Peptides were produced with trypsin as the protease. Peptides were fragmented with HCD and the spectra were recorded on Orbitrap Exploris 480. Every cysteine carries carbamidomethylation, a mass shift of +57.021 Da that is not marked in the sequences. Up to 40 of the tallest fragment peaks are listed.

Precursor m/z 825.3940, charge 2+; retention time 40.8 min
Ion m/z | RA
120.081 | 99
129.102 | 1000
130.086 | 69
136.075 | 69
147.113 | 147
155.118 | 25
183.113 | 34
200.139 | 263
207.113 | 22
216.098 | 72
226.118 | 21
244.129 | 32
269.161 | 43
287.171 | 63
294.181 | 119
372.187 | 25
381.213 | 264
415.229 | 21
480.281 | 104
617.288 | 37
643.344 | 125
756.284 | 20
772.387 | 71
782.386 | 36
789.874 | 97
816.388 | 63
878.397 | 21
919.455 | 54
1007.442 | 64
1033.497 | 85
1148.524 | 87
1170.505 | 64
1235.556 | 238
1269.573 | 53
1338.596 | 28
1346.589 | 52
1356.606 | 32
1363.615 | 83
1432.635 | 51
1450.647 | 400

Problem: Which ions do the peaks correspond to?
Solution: F immonium at 120.081, y(1)-H2O at 129.102, y(1)-NH3 at 130.086, Y immonium at 136.075, y(1) at 147.113, b(2)-NH3 at 183.113, b(2) at 200.139, internal SQ at 216.098, b(3)-H2O at 269.161, b(3) at 287.171, y(2) at 294.181, y(3) at 381.213, b(4) at 415.229, y(4) at 480.281, b(6) at 617.288, y(5) at 643.344, y(6) at 772.387, y(13)²⁺ at 789.874, precursor-H2O²⁺ at 816.388, b(8) at 878.397, y(7) at 919.455, b(9) at 1007.442, y(8) at 1033.497, y(9) at 1148.524, b(10) at 1170.505, y(10) at 1235.556, b(11) at 1269.573, b(12)-H2O at 1338.596, y(11)-NH3 at 1346.589, b(12) at 1356.606, y(11) at 1363.615, y(12)-H2O at 1432.635, y(12) at 1450.647

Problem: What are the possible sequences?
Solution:
* AKSQSDNFEYVSFK, probability 0.99

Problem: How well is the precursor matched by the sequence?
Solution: The m/z should be 825.3939 in theory, so the error is +0.1 ppm.